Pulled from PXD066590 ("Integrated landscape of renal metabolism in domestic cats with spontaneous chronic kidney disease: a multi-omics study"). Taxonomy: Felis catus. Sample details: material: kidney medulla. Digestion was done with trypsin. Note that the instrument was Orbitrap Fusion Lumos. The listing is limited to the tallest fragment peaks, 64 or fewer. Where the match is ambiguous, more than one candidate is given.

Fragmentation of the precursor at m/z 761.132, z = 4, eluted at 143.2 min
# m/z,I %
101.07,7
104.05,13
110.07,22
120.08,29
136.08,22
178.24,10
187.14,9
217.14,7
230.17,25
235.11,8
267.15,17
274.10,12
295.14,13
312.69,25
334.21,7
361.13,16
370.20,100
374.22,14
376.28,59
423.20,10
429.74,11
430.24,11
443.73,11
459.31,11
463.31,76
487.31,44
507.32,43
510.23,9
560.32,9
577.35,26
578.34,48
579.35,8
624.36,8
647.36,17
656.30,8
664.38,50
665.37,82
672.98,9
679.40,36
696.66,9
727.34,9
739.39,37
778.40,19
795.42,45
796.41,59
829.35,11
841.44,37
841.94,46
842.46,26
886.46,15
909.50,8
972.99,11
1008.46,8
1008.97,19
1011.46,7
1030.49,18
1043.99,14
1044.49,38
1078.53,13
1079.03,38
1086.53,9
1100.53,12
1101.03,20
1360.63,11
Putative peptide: (+229.16)-GSIHDFPDFDPSRDAEALYTAMK(+229.16) [99%]
Calculated monoisotopic mass: 3040.5006 Da
Explained intensity: 48%
Bonds covered: 12 of 22
Organism: Felis catus
Residues the ladder does not order: G1-S2, P7-D10, P11-E16, T20-A21
What each peak is: y1 +K(+229.16) 376.28 | y2 +M 507.32 | y4 +TA 679.40 | y5 +Y 842.46 | y13^2+ 841.44 | y17^2+ 1078.53 | b2 +(+229.16)-GS 374.22 | b3 +I 487.31 | b4 +H 624.36 | b4^2+ 312.69 | b5 +D 739.39 | b5^2+ 370.20 | b6 +F 886.46 | b6^2+ 443.73 | b10 1360.63 | b16^2+ 1008.46 | b17^2+ +A 1043.99 | b18^2+ +L 1100.53 | a3 459.31 | internal-PSRDAE 656.30 | immonium M 104.05 | immonium H 110.07 | immonium F 120.08 | immonium Y 136.08 | cleaved tag 230.17 | y13^2+ iso1 841.94 | b18^2+ iso1 1101.03